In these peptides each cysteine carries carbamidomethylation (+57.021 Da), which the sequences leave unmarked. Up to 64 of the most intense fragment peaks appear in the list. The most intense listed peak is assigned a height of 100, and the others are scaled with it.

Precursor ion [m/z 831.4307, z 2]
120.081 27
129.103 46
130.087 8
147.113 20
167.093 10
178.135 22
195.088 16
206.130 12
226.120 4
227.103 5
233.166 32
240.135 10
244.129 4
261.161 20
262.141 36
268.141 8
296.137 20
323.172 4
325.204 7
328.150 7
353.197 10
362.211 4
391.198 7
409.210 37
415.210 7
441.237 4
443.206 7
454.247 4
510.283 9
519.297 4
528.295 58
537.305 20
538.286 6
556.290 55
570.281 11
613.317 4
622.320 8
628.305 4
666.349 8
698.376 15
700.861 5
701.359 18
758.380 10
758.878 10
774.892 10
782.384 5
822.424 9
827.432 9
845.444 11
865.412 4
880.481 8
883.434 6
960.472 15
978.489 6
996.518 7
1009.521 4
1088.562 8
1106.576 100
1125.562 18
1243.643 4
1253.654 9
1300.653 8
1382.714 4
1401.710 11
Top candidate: LFTGHPETLEKFDK
Certainty: 99%
Mods: none
Calculated mass: 1660.8461 Da
Explained intensity: 83%
Backbone bonds with an ion: 13 of 13
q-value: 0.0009
Measured neutral mass: 1660.847 Da
Order not fixed by the main ion series: none
Labelled peaks:
120.081 27 imm. F
129.103 46 y1-H2O
130.087 8 y1-NH3
147.113 20 y1
167.093 10 int(GH-CO)
178.135 22 unknown
195.088 16 int(GH)
206.130 12 unknown
226.120 4 unknown
227.103 5 int(PE)
233.166 32 a2
240.135 10 unknown
244.129 4 y2-H2O
261.161 20 b2
262.141 36 y2
268.141 8 unknown
296.137 20 int(TGH)
323.172 4 unknown
325.204 7 unknown
328.150 7 int(PET)
353.197 10 unknown
362.211 4 b3
391.198 7 y3-H2O
409.210 37 y3
415.210 7 unknown
441.237 4 int(PETL)
443.206 7 int(FTGH)
454.247 4 unknown
510.283 9 unknown
519.297 4 y4-H2O
528.295 58 a5
537.305 20 y4
538.286 6 unknown
556.290 55 b5
570.281 11 int(PETLE)
613.317 4 y10-H2O++
622.320 8 y10++
628.305 4 unknown
666.349 8 y5
698.376 15 int(PETLEK)
700.861 5 b12++
701.359 18 y12++
758.380 10 b13++
758.878 10 b13++ M+1
774.892 10 y13++
782.384 5 b7
822.424 9 prec-H2O++
827.432 9 unknown
845.444 11 unknown
865.412 4 unknown
880.481 8 y7
883.434 6 b8
960.472 15 unknown
978.489 6 unknown
996.518 7 b9
1009.521 4 y8
1088.562 8 y9-H2O
1106.576 100 y9
1125.562 18 b10
1243.643 4 y10
1253.654 9 b11
1300.653 8 y11
1382.714 4 b12-H2O
1401.710 11 y12

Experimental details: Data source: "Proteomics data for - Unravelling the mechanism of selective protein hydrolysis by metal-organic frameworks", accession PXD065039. Source species: Bos taurus. Sample conditions: material: purified myoglobin; treatment: UiO-66 hydrolysis. Cleaved with trypsin. Instrument for these spectra: Q Exactive HF.